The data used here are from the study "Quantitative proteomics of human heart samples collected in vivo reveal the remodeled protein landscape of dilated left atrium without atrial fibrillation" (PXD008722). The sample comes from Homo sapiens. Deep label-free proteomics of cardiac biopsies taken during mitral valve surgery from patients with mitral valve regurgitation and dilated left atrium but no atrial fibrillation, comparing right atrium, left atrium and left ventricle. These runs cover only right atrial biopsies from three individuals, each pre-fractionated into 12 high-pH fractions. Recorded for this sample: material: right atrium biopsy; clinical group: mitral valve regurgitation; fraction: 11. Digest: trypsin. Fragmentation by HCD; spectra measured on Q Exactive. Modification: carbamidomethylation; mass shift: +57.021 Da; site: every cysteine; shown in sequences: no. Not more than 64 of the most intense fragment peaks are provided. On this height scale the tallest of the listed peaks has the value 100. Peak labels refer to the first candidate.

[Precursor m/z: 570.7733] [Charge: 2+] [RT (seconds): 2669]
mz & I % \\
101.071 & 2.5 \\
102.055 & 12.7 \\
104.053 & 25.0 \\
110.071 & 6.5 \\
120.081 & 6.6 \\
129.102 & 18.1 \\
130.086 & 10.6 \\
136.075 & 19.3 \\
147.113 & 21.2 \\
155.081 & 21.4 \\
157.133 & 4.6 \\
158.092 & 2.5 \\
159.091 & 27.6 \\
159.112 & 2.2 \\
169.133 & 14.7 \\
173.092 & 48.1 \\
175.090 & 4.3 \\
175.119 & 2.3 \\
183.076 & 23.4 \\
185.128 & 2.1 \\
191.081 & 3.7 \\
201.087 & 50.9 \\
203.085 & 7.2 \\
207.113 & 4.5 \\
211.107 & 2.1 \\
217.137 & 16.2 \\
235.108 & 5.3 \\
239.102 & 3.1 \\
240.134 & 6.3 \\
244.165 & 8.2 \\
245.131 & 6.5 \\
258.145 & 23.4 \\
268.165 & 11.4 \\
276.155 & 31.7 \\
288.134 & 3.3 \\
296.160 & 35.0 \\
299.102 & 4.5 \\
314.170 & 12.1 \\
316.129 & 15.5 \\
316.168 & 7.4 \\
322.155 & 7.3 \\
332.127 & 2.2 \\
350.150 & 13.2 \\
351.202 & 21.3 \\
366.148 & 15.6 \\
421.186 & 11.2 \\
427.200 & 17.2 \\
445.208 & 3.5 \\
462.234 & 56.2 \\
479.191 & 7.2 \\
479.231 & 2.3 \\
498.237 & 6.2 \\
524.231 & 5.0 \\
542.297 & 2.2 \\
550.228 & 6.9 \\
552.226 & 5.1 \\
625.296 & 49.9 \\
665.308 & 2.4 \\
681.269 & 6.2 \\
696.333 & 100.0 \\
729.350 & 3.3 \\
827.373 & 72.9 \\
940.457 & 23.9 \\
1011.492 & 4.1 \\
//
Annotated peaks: 147.113 = y1, 276.155 = y2, 462.234 = y3, 625.296 = y4, 696.333 = y5, 827.373 = y6, 940.457 = y7, 1011.492 = y8, 201.087 = b2, 314.170 = b3, 445.208 = b4, 129.102 = y1-H2O, 130.086 = y1-NH3, 258.145 = y2-H2O, 183.076 = b2-H2O, 296.160 = b3-H2O, 427.200 = b4-H2O, 498.237 = b5-H2O, 102.055 = a1, 173.092 = a2, 157.133 = internal-AL-CO, 175.090 = internal-MA-CO, 185.128 = internal-AL, 203.085 = internal-MA, 207.113 = internal-AY-CO, 217.137 = internal-LM-CO, 235.108 = internal-AY, 245.131 = internal-LM, 288.134 = internal-WE-CO, 316.129 = internal-WE, 316.168 = internal-ALM, 322.155 = internal-YW-CO, 350.150 = internal-YW, 366.148 = internal-MAY, 421.186 = internal-AYW, 479.191 = internal-YWE, 479.231 = internal-LMAY, 550.228 = internal-AYWE, 552.226 = internal-MAYW, 104.053 = immonium M, 136.075 = immonium Y, 159.091 = immonium W
Plausible peptides:
* EALMAYWEK (confidence 0.99)
Elemental formula: C53H77N11O15S; Theoretical neutral mass: 1139.5321 Da; Matched intensity: 86%; Taxon: Homo sapiens; Observed mass: 1139.532 Da; Residues whose order the peaks leave open: none